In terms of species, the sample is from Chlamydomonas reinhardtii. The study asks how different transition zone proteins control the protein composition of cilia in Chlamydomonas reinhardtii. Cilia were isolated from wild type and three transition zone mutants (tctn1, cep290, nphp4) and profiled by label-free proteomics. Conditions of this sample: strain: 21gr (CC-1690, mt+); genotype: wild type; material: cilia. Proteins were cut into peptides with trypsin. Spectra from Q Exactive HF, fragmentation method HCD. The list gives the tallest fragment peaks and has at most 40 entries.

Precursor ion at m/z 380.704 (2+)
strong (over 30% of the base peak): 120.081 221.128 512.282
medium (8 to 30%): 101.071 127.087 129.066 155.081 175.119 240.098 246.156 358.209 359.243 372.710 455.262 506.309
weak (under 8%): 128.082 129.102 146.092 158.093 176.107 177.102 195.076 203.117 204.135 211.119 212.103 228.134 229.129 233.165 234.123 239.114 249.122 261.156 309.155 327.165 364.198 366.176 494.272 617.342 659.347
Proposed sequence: TFGPPGGK
Match probability: 0.99
Close rivals: none
Modified residues: none | Molecular formula: C35H53N9O10 | Cleavages seen: 6 of 7 | Observed mass: 759.393 Da
Fragment assignments:
| m/z | ion |
|---|---|
| 120.081 | F immonium |
| 127.087 | int GP-CO |
| 129.102 | y1-H2O |
| 155.081 | int GP |
| 204.135 | y2 |
| 212.103 | int PGG |
| 221.128 | a2 |
| 228.134 | y5 2+ |
| 249.122 | b2 |
| 261.156 | y3 |
| 309.155 | int GPPG |
| 358.209 | y4 |
| 455.262 | y5 |
| 512.282 | y6 |
| 659.347 | y7 |